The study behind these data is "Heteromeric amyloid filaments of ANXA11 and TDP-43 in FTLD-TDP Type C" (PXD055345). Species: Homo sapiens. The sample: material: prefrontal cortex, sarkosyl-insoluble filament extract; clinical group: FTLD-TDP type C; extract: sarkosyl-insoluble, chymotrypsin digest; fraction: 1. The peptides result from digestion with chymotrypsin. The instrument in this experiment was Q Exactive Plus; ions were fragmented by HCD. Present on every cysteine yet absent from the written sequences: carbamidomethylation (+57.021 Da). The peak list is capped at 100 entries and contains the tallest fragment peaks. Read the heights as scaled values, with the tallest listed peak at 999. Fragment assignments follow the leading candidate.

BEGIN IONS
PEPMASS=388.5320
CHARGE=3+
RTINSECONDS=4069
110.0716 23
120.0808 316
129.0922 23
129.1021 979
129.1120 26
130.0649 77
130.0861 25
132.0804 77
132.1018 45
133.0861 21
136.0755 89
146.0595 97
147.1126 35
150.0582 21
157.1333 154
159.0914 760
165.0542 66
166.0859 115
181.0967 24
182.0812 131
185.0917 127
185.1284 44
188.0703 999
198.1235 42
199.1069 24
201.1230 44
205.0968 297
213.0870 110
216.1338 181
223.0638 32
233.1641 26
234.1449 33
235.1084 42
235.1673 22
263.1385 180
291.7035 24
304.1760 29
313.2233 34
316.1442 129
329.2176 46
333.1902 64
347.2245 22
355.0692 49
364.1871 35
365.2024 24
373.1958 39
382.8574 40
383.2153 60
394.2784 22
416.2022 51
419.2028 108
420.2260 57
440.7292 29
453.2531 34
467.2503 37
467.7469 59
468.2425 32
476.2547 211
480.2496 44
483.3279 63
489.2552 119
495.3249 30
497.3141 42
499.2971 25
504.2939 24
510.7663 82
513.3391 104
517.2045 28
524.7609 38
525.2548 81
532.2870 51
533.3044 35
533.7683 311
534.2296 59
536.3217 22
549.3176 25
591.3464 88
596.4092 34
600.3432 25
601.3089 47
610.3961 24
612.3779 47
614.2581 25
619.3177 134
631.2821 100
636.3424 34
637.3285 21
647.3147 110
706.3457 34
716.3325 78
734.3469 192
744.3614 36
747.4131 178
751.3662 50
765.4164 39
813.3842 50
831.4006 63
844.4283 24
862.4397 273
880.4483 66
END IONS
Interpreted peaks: W immonium (159.0914) | F immonium (120.0808) | y8^2 (533.7683) | y1 (205.0968) | y7^2 (476.2547) | b5^2 (316.1442) | a2 (185.0917) | b2 (213.0870) | DFR internal (419.2028) | b5 (631.2821) | y8-17^2 (525.2548) | y2 (333.1902) | b7 (831.4006) | DFRD internal (534.2296) | y3 (420.2260) | b7^2 (416.2022) | FRDI internal (532.2870) | b7-18 (813.3842) | ISK internal (329.2176) | b8^2 (480.2496) | p-17^3 (382.8574) | y8-18^2 (524.7609) | y7-18^2 (467.2503) | b6 (744.3614) | y4 (533.3044) | R immonium (129.1120) | b5-17 (614.2581)
Matches:
  PDFRDISKW 99%
Modified residues: none
Molecular formula: C54H78N14O15
Calculated monoisotopic mass: 1162.5771 Da
Intensity explained: 34%
Bonds covered: 6 of 8
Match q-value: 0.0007
From protein: PRA1 family protein 3 (ARL6IP5, O75915)
Position in protein: 24-32
Taxon: Homo sapiens
Observed mass: 1162.574 Da
Specificity: one end was not made by the enzyme
Order not fixed by the main ion series: F3-D5